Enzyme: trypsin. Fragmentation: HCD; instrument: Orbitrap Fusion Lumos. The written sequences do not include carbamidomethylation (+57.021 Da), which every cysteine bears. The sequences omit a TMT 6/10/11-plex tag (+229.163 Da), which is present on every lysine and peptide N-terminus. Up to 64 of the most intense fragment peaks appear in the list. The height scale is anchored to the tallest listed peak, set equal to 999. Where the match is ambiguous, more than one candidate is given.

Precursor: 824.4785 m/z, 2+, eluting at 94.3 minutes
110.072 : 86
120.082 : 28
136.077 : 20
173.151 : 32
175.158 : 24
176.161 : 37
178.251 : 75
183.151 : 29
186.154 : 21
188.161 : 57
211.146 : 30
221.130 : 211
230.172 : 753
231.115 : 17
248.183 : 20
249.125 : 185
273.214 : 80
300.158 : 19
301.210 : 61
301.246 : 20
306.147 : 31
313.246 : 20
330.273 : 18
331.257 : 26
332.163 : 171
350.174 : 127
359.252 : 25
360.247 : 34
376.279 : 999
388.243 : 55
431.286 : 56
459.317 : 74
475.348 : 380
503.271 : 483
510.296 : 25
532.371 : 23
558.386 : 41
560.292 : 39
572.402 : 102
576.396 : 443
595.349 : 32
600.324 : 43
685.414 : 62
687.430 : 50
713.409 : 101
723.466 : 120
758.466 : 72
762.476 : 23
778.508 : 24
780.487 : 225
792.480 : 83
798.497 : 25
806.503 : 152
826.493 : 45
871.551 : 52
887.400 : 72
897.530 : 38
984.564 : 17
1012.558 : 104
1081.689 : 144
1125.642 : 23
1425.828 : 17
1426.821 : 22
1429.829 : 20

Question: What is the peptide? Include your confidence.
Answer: ASDPIIADLM[Oxidation]K
Reliability: near certain

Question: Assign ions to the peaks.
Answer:
230.172 cleaved tag
273.214 a1
300.158 int(IAD)
301.210 b1
359.252 y1-NH3
360.247 a2
376.279 y1
388.243 b2
459.317 y2-CH4SO
503.271 b3
510.296 int(PIIAD)
572.402 y3-CH4SO
600.324 b4
685.414 a5
687.430 y4-CH4SO
713.409 b5
758.466 y5-CH4SO
792.480 parent-CH4SO^2
798.497 a6
826.493 b6
871.551 y6-CH4SO
897.530 b7
984.564 a8
1012.558 b8
1081.689 y8-CH4SO
1125.642 b9

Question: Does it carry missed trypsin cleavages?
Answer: None present.

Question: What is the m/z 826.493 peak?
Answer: Ion: b6. m/z: 826.493. Corresponds to the first 6 residues (ASDPII), charge 1+.

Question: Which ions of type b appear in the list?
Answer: b1, b2, b3, b4, b5, b6, b7, b8 and b9.